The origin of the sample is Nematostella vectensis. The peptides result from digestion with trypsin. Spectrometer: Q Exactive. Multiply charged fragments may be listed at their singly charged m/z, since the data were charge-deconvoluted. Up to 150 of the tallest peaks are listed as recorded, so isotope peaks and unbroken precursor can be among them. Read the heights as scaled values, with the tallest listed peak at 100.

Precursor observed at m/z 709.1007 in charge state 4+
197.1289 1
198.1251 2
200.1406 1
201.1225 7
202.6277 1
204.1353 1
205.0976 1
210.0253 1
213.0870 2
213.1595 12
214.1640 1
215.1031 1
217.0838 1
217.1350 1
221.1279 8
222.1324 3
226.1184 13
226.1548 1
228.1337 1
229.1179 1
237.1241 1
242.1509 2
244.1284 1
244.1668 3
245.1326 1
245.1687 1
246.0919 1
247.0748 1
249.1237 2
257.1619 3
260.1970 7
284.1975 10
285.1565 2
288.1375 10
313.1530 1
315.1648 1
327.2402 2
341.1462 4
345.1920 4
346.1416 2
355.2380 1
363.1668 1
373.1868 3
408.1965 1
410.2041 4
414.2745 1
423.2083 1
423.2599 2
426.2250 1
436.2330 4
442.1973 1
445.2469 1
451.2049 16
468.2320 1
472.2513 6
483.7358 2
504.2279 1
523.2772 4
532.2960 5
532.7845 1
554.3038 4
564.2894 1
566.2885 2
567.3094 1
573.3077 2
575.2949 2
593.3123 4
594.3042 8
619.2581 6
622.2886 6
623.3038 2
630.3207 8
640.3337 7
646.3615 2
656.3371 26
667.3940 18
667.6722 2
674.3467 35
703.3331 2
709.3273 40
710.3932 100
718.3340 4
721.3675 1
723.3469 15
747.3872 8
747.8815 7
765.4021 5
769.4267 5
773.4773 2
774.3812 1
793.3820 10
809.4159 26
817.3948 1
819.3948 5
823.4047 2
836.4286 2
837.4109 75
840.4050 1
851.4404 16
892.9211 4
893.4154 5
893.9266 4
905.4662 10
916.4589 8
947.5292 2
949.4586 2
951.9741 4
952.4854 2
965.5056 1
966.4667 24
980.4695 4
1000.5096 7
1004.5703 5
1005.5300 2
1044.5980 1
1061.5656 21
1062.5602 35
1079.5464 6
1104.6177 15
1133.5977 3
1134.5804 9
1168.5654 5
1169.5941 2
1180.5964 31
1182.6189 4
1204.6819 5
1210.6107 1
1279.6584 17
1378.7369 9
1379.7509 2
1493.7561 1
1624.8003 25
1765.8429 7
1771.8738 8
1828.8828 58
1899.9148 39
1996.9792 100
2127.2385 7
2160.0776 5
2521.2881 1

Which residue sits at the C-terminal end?
R, arginine.

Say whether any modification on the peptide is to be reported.
No, none.

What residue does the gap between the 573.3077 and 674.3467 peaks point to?
gap=101.0390; residue=threonine (T); residue mass=101.0477

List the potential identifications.
VRTDTTYPAGFMDVVTIDKTGENFR
Probability correct: 99%
Next best: none

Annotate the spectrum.
int(VT) = 201.1225, int(GF) = 205.0976, int(DV) = 215.1031, int(TD) = 217.0838, int(PAG) = 226.1184, int(ID) = 229.1179, int(DK) = 244.1284, int(MD) = 247.0748, int(MDV) = 346.1416, int(PAGF) = 373.1868, b7-H2O²⁺ = 410.2041, y7²⁺ = 426.2250, y3 = 436.2330, b4 = 472.2513, y8²⁺ = 483.7358, int(PAGFM) = 504.2279, b5 = 573.3077, int(PAGFMD) = 619.2581, y5 = 622.2886, y11²⁺ = 640.3337, b6-H2O = 656.3371, b6 = 674.3467, y6 = 723.3469, y13²⁺ = 747.3872, a7 = 809.4159, b7-H2O = 819.3948, b7 = 837.4109, y7 = 851.4404, b8-H2O = 916.4589, y8 = 966.4667, y9 = 1079.5464, y10 = 1180.5964, y11 = 1279.6584, y12 = 1378.7369, y12 M+1 = 1379.7509, y13 = 1493.7561, y14 = 1624.8003, y15 = 1771.8738, y16 = 1828.8828, y17 = 1899.9148, y18 = 1996.9792, y19 = 2160.0776